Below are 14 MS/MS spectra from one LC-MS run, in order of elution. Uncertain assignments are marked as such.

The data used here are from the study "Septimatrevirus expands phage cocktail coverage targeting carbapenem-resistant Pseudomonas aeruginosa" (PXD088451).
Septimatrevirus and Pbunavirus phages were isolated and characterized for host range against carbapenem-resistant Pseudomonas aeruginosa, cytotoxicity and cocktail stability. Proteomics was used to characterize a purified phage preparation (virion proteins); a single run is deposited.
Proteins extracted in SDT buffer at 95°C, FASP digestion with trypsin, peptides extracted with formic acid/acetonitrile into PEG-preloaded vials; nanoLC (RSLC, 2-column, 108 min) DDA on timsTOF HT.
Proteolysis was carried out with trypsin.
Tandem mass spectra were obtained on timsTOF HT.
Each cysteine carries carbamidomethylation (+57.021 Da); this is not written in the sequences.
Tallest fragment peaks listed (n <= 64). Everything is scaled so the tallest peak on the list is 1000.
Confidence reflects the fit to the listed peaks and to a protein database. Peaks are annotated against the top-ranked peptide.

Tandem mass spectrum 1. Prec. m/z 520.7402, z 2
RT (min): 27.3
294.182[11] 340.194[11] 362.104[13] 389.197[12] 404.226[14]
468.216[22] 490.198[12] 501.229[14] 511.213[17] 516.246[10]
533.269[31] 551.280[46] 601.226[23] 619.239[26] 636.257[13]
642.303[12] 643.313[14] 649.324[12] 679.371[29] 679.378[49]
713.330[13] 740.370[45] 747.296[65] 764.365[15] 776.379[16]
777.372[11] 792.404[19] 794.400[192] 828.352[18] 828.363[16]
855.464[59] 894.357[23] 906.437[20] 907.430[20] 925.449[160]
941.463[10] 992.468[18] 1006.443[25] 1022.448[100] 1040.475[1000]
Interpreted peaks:
y2: 294.182
y4: 551.280
y5: 679.378
y5^2: 340.194
y6: 794.400
y7: 925.449
b3: 362.104
b4: 490.198
b5: 619.239
b6: 747.296
b7: 894.357
y4-H2O: 533.269
y6-H2O: 776.379
y6-NH3: 777.372
y6-NH3^2: 389.197
y7-H2O: 907.430
b5-H2O: 601.226
precursor: 1040.475
internal-DKEQ: 501.229
Assignment: DMDKEQFK
Posterior probability: 99%
PTMs: none
Calculated mass: 1039.4644 Da
Intensity explained: 78%
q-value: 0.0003

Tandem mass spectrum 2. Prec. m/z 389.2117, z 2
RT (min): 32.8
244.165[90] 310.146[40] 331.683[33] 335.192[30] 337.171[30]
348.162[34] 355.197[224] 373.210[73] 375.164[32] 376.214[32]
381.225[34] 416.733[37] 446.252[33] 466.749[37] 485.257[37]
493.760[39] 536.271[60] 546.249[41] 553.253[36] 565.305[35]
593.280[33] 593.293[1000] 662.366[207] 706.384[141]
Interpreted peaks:
y2: 244.165
y3: 373.210
y4: 536.271
y5: 593.293
y3-H2O: 355.197
Assignment: ALGYEPK
Posterior probability: 98%
PTMs: none
Calculated mass: 776.4069 Da
Intensity explained: 61%
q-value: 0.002

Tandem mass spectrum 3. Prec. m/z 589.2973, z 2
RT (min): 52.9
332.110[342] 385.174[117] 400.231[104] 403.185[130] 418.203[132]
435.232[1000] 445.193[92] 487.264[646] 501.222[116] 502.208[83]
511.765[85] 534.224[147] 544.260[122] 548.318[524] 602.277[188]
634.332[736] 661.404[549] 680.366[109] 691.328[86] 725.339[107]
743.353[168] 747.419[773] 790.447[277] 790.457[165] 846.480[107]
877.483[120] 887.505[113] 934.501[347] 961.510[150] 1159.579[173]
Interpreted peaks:
y3: 400.231
y4: 487.264
y5: 634.332
y6: 747.419
y7: 846.480
y8: 961.510
b3: 332.110
b5: 544.260
b6: 691.328
Assignment: SEDVLFSPQR
Posterior probability: 98%
PTMs: none
Calculated mass: 1176.5775 Da
Intensity explained: 39%
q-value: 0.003

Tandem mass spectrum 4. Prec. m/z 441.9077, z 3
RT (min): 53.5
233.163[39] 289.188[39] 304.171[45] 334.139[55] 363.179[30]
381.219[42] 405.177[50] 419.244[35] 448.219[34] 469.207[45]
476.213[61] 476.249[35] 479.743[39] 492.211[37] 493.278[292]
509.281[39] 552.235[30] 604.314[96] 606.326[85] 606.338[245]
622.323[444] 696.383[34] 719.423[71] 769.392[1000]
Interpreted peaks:
y3: 381.219
y4: 509.281
y5: 606.338
y6: 719.423
b5: 476.249
Assignment: FGLSAELPQHPK
Posterior probability: 90%
PTMs: none
Calculated mass: 1322.6983 Da
Intensity explained: 15%
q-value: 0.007

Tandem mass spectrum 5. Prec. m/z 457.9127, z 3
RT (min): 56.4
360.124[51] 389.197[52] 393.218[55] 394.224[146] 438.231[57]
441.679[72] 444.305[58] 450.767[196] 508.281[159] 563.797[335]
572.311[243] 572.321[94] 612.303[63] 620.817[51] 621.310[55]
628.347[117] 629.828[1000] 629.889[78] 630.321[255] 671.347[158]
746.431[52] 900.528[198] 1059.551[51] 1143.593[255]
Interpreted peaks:
y3: 444.305
y6^2: 394.224
y7: 900.528
y7^2: 450.767
y8^2: 508.281
y9^2: 572.311
y10^2: 629.828
y5-NH3: 671.347
y9-NH3^2: 563.797
y10-H2O^2: 620.817
y10-NH3^2: 621.310
Assignment: LDQDLVEDLRR
Posterior probability: 99%
PTMs: none
Calculated mass: 1370.7154 Da
Intensity explained: 67%
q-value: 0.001

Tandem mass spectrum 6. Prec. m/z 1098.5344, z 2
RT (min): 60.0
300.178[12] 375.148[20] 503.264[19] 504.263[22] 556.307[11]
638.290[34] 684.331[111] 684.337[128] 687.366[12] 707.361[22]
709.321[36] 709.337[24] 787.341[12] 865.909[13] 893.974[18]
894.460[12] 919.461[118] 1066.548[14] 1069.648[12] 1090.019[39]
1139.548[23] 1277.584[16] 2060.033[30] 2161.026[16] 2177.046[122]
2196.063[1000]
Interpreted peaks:
y6: 638.290
y7: 709.337
y9: 919.461
y11: 1139.548
b5: 556.307
b12: 1277.584
precursor-NH3^2: 1090.019
precursor: 2196.063
Assignment: QIINSSVEDAGYPIAGM(+15.99)TSAR
Posterior probability: 90%
PTMs: oxidation on M17
Calculated mass: 2195.0528 Da
Intensity explained: 67%
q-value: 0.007

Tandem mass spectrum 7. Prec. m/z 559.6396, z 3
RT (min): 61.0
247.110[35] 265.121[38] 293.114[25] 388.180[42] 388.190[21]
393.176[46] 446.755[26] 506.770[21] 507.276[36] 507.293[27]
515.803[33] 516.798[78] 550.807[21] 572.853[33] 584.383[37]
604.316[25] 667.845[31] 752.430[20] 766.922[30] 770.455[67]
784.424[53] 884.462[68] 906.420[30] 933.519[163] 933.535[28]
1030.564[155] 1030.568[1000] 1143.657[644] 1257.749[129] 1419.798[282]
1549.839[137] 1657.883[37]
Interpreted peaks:
y5: 584.383
y7: 770.455
y8: 933.519
y9: 1030.568
y10: 1143.657
y12: 1419.798
y9-NH3^2: 507.276
internal-EY-CO: 265.121
internal-EY: 293.114
Assignment: GAEYILPYADRPIAK
Posterior probability: 90%
PTMs: none
Calculated mass: 1675.8934 Da
Intensity explained: 67%
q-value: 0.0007

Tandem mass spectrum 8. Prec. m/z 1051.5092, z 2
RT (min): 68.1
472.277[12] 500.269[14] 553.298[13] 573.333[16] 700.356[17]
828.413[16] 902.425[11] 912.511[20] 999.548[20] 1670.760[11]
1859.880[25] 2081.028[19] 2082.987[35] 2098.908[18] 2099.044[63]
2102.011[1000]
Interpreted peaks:
y16: 1670.760
b9: 828.413
precursor: 2102.011
Assignment: LGFGGEPLGDEDSSDPVAALR
Posterior probability: 35%
Could also be: none of these (prob. 65%)

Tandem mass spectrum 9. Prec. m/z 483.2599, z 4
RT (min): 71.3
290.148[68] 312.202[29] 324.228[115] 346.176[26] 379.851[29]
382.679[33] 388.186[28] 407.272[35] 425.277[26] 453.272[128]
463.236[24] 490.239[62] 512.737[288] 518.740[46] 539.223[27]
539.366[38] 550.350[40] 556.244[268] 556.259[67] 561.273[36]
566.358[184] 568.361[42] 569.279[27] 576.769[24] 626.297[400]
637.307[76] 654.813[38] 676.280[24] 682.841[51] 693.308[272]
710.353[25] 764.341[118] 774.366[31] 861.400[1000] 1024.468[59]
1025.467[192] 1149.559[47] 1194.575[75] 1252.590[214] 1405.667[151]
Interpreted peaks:
y2: 290.148
y4: 556.244
y5: 693.308
y6: 764.341
y6^2: 382.679
y7: 861.400
y8: 1024.468
y8^2: 512.737
y9^2: 569.279
y9^3: 379.851
y10: 1194.575
y11^2: 626.297
y12^2: 682.841
b4: 453.272
b5: 566.358
y4-NH3: 539.223
y5-NH3: 676.280
a4: 425.277
internal-PLL: 324.228
Assignment: LEPLLIGGLYPAHHEDR
Posterior probability: 99%
PTMs: none
Calculated mass: 1929.0108 Da
Intensity explained: 72%
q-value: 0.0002

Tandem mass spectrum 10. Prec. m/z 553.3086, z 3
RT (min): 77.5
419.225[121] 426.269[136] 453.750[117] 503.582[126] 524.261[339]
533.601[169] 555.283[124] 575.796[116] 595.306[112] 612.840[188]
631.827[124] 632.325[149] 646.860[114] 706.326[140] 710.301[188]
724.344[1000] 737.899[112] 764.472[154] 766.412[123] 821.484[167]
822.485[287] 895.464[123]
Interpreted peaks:
y3: 524.261
y4: 595.306
y5: 724.344
y11^2: 631.827
b8: 764.472
b9: 821.484
y5-H2O: 706.326
y11^2 M+1: 632.325
Assignment: GKPIIPSAGIEAWYR
Posterior probability: 90%
PTMs: none
Calculated mass: 1656.8988 Da
Intensity explained: 52%
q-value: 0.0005

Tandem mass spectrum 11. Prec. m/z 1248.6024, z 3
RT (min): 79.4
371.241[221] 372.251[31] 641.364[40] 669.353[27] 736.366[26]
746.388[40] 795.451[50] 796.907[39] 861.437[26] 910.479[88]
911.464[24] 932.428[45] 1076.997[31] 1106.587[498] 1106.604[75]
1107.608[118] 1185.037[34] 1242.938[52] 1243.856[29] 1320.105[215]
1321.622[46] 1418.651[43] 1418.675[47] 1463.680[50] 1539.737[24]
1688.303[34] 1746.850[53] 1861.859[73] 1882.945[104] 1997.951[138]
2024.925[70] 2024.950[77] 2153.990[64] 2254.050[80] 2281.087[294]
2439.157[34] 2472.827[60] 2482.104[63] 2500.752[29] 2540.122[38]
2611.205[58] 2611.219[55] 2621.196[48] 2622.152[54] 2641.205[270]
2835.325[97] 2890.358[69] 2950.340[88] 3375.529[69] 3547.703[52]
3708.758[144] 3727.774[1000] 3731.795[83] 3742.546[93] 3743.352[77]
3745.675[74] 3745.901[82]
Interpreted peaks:
y3: 371.241
y6: 641.364
y8: 795.451
y9: 910.479
y11: 1106.604
y19: 1882.945
y20: 1997.951
y22: 2281.087
y24: 2439.157
b7: 669.353
b15: 1463.680
b17: 1746.850
b18: 1861.859
b19: 2024.925
b21^2: 1076.997
b22: 2254.050
b24: 2482.104
b26-NH3: 2621.196
precursor-NH3^3: 1242.938
Assignment: QAVADALWAAHNGGTPWDYGATNNGVPVDGPNGVPVR
Posterior probability: 90%
PTMs: none
Calculated mass: 3742.7877 Da
Intensity explained: 29%
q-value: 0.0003

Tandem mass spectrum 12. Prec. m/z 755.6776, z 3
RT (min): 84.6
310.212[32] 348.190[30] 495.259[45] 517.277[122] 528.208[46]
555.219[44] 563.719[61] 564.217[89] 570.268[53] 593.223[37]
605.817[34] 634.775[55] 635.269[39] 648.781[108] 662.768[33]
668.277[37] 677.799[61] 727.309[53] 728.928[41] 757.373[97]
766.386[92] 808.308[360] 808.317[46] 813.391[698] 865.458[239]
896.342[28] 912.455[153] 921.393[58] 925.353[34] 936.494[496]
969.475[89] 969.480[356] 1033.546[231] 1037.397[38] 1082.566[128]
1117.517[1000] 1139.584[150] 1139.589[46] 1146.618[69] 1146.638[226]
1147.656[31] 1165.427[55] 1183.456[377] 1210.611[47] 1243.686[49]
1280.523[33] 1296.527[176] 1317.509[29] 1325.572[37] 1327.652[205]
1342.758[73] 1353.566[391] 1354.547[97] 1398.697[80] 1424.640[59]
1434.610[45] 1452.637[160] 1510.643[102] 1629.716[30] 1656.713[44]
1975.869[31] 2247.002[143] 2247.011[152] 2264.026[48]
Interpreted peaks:
y4: 348.190
y5: 495.259
y8: 813.391
y9: 912.455
y10: 969.480
y11: 1082.566
y12: 1139.584
y13: 1210.611
y13^2: 605.817
b9^2: 528.208
b10^2: 563.719
b11: 1183.456
b12: 1296.527
b12^2: 648.781
b13: 1353.566
b14: 1452.637
b16: 1656.713
b9-H2O: 1037.397
b10-NH3^2: 555.219
b11-H2O: 1165.427
b13-H2O^2: 668.277
b14-H2O: 1434.610
a13: 1325.572
a14: 1424.640
Assignment: DNGHQGEWMAGLGVGFNFGGSK
Posterior probability: 90%
PTMs: none
Calculated mass: 2264.0069 Da
Intensity explained: 41%
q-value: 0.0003

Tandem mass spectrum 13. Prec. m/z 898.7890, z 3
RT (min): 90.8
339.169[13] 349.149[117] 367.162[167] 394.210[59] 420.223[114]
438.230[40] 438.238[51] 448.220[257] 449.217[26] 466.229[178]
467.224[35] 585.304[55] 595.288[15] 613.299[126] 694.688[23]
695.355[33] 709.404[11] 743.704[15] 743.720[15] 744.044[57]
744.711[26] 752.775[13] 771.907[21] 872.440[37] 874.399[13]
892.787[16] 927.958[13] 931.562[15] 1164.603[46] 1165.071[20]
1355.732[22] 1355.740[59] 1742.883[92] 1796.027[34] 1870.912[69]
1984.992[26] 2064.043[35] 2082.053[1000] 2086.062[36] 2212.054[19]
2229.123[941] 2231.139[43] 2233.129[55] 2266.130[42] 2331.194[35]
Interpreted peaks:
y13: 1355.732
y17: 1742.883
y19: 1984.992
y20: 2082.053
y21: 2229.123
y22^2: 1164.603
b4: 367.162
b5: 466.229
b6: 613.299
y20-H2O: 2064.043
b4-H2O: 349.149
b5-H2O: 448.220
b6-H2O: 595.288
a4: 339.169
a5: 438.238
a6: 585.304
precursor-H2O^3: 892.787
internal-PVHD: 449.217
Assignment: (-17.03)-QPGTVFPLESNGEPVHDFASLGLTAK
Posterior probability: 60%
Could also be: none of these (prob. 40%)

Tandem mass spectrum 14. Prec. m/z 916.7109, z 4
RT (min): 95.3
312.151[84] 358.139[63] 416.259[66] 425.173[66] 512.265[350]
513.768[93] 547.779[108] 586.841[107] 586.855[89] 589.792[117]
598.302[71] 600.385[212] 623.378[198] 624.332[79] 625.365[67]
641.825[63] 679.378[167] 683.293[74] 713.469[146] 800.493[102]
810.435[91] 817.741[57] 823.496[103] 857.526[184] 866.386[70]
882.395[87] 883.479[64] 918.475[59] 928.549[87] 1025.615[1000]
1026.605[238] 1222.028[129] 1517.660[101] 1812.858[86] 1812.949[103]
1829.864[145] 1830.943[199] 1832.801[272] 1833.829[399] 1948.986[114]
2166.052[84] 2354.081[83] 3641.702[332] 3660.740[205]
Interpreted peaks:
y3: 416.259
y5: 600.385
y6: 713.469
y7: 800.493
y8: 857.526
y9: 928.549
y10: 1025.615
y11^2: 586.841
y13^2: 679.378
y15^2: 810.435
y18: 1948.986
y20: 2166.052
y22: 2354.081
b6: 623.378
b8: 823.496
Assignment: VVPVDLSLGAGNTSTSGCEAEDFANFPAGSIALIQR
Posterior probability: 90%
PTMs: only the fixed ones
Calculated mass: 3662.7886 Da
Intensity explained: 41%
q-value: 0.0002